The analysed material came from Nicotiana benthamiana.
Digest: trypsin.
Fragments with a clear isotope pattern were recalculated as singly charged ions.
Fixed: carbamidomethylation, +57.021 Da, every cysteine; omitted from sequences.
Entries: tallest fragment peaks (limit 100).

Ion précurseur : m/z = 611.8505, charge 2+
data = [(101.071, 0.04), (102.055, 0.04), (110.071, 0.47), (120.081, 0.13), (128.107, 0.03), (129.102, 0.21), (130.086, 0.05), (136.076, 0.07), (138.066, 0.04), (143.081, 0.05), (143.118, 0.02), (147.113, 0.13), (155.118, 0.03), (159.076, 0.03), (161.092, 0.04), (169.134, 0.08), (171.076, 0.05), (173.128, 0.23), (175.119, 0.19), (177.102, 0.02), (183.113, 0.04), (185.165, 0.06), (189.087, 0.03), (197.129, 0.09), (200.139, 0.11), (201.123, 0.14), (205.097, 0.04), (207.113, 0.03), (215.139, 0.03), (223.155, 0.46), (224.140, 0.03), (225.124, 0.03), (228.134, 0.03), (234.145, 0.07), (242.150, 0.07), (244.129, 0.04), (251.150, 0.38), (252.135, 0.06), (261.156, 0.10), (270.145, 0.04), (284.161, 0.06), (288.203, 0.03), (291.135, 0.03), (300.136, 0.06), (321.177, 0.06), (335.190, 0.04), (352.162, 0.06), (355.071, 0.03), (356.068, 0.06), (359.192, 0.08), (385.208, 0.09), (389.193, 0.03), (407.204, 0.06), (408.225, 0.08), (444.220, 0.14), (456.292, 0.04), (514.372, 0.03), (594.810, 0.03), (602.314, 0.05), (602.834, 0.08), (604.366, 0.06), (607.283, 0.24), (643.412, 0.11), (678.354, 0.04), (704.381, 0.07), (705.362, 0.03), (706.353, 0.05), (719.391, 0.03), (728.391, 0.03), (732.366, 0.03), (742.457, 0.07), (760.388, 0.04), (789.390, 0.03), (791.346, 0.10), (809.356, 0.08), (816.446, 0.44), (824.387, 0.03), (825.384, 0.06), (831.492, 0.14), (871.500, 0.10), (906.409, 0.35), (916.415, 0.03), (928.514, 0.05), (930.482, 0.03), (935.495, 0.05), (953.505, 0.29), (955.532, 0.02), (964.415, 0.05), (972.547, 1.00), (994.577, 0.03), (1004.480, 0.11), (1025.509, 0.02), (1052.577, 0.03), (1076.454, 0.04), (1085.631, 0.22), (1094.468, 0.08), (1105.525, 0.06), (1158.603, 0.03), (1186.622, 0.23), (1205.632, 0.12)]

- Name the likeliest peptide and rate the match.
  HITEVVQQIR - almost certain

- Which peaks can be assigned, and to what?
  * 175.12 = y1
* 288.20 = y2
* 742.46 = y6
* 871.50 = y7
* 972.55 = y8
* 1085.63 = y9
* 251.15 = b2
* 935.50 = b8
* 223.16 = a2
* 101.07 = immonium Q
* 102.06 = immonium E
* 110.07 = immonium H

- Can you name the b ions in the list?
  b2 and b8.

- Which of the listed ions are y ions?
  y1, y2, y6, y7, y8 and y9.